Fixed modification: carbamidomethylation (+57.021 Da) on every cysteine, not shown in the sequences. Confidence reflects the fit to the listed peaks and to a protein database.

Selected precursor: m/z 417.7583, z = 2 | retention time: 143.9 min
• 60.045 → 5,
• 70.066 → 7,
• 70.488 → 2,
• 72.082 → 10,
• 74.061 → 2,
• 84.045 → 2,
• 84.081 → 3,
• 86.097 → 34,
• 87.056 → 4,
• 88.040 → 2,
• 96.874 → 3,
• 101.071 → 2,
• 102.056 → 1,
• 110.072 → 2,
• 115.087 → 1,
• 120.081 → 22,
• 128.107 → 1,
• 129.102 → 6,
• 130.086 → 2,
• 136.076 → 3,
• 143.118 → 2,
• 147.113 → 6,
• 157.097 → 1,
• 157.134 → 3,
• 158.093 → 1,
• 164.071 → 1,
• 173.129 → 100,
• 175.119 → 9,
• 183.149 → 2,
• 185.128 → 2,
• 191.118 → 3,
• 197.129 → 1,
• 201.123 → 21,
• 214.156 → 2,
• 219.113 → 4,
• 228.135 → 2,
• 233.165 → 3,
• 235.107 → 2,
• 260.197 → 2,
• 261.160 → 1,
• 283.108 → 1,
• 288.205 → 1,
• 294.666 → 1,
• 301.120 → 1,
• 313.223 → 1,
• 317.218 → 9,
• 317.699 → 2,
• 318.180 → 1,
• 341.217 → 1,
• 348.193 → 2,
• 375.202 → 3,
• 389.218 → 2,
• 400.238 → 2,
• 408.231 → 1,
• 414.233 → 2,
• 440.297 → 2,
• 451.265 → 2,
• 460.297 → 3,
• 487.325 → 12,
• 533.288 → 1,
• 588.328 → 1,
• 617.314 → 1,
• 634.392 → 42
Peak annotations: {"60.045": "a1", "72.082": "V immonium", "84.081": "K-17 immonium", "86.097": "L/I immonium", "120.081": "F immonium", "129.102": "y1-18", "130.086": "y1-17", "147.113": "y1", "157.097": "internal-VG", "173.129": "a2", "191.118": "internal-FA-28", "201.123": "b2", "219.113": "internal-FA", "228.135": "internal-AVG", "233.165": "internal-LF-28", "260.197": "y2", "261.160": "internal-LF", "317.218": "y3", "317.699": "y6(2+)", "318.180": "internal-FAV", "341.217": "internal-AVGL", "348.193": "b3", "375.202": "internal-FAVG", "487.325": "y5", "634.392": "y6"}
Matches: {"SLFAVGLK": "95%"}
Mods: none
Molecular formula: C40H67N9O10
Precursor error: +1.1 ppm
Matched intensity: 79%
Bonds covered: 5 of 7
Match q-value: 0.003
Measured neutral mass: 833.502 Da
Termini: one end was not made by the enzyme

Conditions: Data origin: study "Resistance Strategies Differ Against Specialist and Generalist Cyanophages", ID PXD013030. Conditions of this sample: organism: Synechococcus; treatment: cyanophage infection. The sample was digested using trypsin. MS instrument: Q Exactive | fragmentation: HCD.